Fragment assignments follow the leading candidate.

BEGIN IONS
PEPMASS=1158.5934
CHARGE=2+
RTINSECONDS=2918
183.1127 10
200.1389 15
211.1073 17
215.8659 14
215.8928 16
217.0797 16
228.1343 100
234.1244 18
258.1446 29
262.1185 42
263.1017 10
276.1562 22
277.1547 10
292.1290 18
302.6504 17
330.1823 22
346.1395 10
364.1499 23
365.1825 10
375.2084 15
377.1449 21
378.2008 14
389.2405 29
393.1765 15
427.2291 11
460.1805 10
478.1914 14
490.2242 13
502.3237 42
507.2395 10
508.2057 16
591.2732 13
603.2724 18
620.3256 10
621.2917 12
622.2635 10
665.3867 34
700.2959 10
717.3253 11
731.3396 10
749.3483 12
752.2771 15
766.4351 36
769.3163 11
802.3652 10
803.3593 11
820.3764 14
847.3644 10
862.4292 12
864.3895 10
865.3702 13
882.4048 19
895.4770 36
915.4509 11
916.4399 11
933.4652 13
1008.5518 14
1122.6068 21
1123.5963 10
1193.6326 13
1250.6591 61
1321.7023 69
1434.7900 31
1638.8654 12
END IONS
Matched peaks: 276.16 (y2) | 389.24 (y3) | 502.32 (y4) | 665.39 (y5) | 766.44 (y6) | 895.48 (y7) | 1008.55 (y8) | 1122.61 (y9) | 1193.63 (y10) | 1250.66 (y11) | 1321.70 (y12) | 1434.79 (y13) | 1638.87 (y15) | 228.13 (b2) | 375.21 (b3) | 490.22 (b4) | 591.27 (b5) | 882.40 (b8) | 258.14 (y2-H2O) | 211.11 (b2-NH3) | 717.33 (b7-H2O) | 864.39 (b8-H2O) | 865.37 (b8-NH3) | 200.14 (a2) | 217.08 (internal-DT) | 234.12 (internal-NF-CO) | 262.12 (internal-NF) | 263.10 (internal-FD) | 277.15 (internal-YL) | 292.13 (internal-SGF) | 346.14 (internal-FDT-H2O) | 364.15 (internal-FDT) | 377.14 (internal-NFD) | 378.20 (internal-TYL) | 393.18 (internal-TSGF) | 478.19 (internal-NFDT)
Sequence: INFDTSGFIAGANIETYLLEK (prob. 0.99)
Calculated mass: 2315.1685 Da
Precursor mass error: +1.6 ppm
Matched intensity: 72%
Bond coverage: 17 of 20
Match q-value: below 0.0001
Neutral mass: 2315.172 Da
Order not shown by the fragments: I1-N2, G7-F8, E20-K21

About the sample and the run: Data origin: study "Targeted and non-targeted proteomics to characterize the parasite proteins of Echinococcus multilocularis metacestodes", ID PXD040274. Derived from Echinococcus multilocularis. Recorded for this sample: material: metacestode vesicle tissue; method: nanoLC C18, Q Exactive, data-dependent label-free. Proteins were proteolysed with trypsin. Peptide fragmentation: HCD.